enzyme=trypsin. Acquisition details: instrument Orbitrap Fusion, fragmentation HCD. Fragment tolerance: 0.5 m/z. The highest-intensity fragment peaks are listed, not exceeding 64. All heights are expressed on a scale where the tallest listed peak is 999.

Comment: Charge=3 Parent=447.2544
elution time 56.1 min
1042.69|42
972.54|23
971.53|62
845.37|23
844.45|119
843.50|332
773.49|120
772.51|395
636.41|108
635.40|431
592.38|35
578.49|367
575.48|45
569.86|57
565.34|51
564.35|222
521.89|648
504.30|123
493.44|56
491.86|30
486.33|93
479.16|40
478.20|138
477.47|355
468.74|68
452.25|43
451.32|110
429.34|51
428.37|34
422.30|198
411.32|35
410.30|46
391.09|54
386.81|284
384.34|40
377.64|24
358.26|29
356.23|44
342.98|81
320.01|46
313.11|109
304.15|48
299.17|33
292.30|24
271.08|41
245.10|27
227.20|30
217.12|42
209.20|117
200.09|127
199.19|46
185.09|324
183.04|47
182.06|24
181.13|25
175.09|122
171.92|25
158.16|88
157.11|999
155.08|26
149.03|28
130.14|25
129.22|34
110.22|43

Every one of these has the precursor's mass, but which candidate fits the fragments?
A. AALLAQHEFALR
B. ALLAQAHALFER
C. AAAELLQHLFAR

Answer: B

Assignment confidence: secure
Ions assigned: imm H (110.22), y1-H2O or a2 (157.11), y1 (175.09), b2 (185.09), y2 (304.15), y6^2 (386.81), y7^2 (422.30), y3 (451.32), y3 iso1 (452.25), y8-H2O^2 (477.47), y8^2 (486.33), y9^2 (521.89), y4 (564.35), y4 iso1 (565.34), y10^2 (578.49), y5 (635.40), y5 iso1 (636.41), y6 (772.51), y6 iso1 (773.49), y7 (843.50), y7 iso1 (844.45), y8 (971.53), y8 iso1 (972.54), y9 (1042.69)